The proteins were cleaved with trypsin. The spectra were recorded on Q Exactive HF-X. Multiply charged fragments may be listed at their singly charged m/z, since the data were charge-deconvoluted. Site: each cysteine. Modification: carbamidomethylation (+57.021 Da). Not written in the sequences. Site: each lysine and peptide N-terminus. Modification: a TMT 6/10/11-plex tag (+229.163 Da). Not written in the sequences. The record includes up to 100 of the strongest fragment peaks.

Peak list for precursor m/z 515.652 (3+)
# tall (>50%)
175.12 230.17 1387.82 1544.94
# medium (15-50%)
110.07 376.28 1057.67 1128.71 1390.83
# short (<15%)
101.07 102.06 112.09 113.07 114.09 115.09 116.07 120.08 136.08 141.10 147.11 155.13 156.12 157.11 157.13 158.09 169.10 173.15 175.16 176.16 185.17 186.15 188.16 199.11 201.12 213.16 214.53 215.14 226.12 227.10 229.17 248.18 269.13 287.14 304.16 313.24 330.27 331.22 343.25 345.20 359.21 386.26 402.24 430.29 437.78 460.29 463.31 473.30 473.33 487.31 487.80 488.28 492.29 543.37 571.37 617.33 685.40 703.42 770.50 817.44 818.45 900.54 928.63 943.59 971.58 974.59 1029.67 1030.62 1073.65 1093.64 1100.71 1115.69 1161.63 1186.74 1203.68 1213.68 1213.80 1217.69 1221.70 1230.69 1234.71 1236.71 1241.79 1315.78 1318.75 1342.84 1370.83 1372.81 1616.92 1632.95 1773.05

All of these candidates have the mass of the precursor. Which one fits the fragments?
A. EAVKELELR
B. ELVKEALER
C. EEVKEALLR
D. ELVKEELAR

Candidate B.

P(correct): 99%
Peaks accounted for:
175.12,y1 +R
304.16,y2 +E
488.28,y4 +AL
617.33,y5 +E
974.59,y6 +K
487.80,y6^2
1073.65,y7 +V
1186.74,y8 +L
359.21,b1 +E
571.37,b3 +LV
928.63,b4 +K
1057.67,b5 +E
1128.71,b6 +A
1241.79,b7 +L
1370.83,b8 +E
157.11,y1-H2O
158.09,y1-NH3
287.14,y2-NH3
331.22,a1
543.37,a3
1029.67,a5
1100.71,a6
1213.80,a7
1342.84,a8
1544.94,prec
102.06,immonium E
112.09,immonium R-NH3
230.17,cleaved tag